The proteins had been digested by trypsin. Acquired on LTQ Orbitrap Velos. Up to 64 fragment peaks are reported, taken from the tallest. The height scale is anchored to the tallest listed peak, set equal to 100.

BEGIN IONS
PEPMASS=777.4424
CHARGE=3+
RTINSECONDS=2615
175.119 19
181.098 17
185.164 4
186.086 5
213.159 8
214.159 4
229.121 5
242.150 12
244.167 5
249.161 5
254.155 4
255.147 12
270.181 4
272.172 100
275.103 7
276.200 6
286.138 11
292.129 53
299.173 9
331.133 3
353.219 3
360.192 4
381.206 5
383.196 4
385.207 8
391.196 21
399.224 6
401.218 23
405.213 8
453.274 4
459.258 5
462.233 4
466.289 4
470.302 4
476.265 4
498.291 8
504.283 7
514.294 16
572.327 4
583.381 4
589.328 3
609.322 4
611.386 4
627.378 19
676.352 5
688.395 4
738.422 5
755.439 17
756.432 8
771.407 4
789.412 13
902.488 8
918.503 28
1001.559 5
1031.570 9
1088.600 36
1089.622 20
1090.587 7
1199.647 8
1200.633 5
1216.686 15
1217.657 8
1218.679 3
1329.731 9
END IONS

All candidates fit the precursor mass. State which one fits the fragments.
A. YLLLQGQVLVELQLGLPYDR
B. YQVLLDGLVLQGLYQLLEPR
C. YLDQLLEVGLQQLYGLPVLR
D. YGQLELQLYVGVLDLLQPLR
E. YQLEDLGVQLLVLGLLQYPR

Option B. Number of matched b and y ions: 2 for A, 17 for B, 1 for C, 2 for D and 4 for E.

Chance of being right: 99%
Fragment matches:
y1: 175.12
int(VL-28): 185.16
int(QG): 186.09
int(VL): 213.16
int(LQ): 242.15
y2-17: 255.15
int(GLV): 270.18
y2: 272.17
b2-17: 275.10
int(LDG): 286.14
b2: 292.13
y3-18: 383.20
int(DGLV): 385.21
b3: 391.20
int(LLDG): 399.22
y3: 401.22
int(LYQ): 405.21
int(QGLY): 462.23
b4: 504.28
y4: 514.29
y5: 627.38
y6-17: 738.42
y6: 755.44
b7-18: 771.41
b7: 789.41
b8: 902.49
y7: 918.50
b9: 1001.56
y8: 1031.57
y9: 1088.60
y10-17: 1199.65
y10: 1216.69
y11: 1329.73